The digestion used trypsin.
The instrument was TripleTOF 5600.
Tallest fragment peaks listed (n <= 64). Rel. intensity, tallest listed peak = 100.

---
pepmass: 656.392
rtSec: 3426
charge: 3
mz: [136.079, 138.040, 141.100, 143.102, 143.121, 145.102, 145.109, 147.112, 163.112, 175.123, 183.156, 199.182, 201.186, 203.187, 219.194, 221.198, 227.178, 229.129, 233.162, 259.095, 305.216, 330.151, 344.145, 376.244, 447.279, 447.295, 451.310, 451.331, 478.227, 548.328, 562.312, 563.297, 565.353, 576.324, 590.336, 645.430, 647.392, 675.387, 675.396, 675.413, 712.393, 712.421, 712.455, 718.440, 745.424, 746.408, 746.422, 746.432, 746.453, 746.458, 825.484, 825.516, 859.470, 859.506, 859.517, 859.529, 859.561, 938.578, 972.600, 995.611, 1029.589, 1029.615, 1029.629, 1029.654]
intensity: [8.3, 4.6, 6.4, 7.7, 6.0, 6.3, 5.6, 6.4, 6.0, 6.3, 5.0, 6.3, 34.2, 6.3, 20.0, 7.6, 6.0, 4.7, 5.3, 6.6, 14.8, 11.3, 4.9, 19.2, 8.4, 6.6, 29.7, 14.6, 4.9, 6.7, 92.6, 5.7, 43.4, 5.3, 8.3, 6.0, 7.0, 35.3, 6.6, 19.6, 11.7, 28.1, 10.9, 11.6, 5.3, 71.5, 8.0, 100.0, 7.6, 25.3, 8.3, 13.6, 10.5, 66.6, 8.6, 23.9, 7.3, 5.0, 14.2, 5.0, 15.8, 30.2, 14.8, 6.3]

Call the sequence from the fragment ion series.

Given a precursor m/z of 656.392 and a charge of 3+, the neutral mass equals 1966.154 Da.

Starting from water plus a proton (19.018), the y series reads from the C-terminus:
y1 451.310: +432.292 = K(+304.21)
y2 565.353: +114.043 = N
y3 712.421: +147.068 = F
y4 825.516: +113.095 = L/I
y6 995.611: +170.095 = tentatively A + V, or G + L/I, order unknown
What remains between the final y ion and the whole peptide (MH+)? 971.55 = an open gap

b series (read from the N-terminus; start 1.007, a proton):
b1 376.244: +375.237 = A with the terminal +304.21
b2 447.279: +71.035 = A
b3 562.312: +115.033 = D
b4 675.396: +113.084 = L/I
b5 746.432: +71.036 = A
b6 859.517: +113.085 = L/I
b7 972.600: +113.083 = L/I
b8 1029.629: +57.029 = G

From b 1029.629, y 825.516 and the neutral mass: 113.02 = L/I

The match is (+304.21)-AADLALLGILFNK(+304.21) (calculated mass 1966.208 Da). The masses do not tell L from I, so that choice is not read from the ladders.

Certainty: secure
Annotated peaks: 376.244 b(1) | 447.279 b(2) | 451.310 y(1) | 548.328 y(2)-NH3 | 562.312 b(3) | 565.353 y(2) | 675.396 b(4) | 712.421 y(3) | 718.440 a(5) | 746.432 b(5) | 825.516 y(4) | 859.517 b(6) | 972.600 b(7) | 995.611 y(6) | 1029.629 b(8)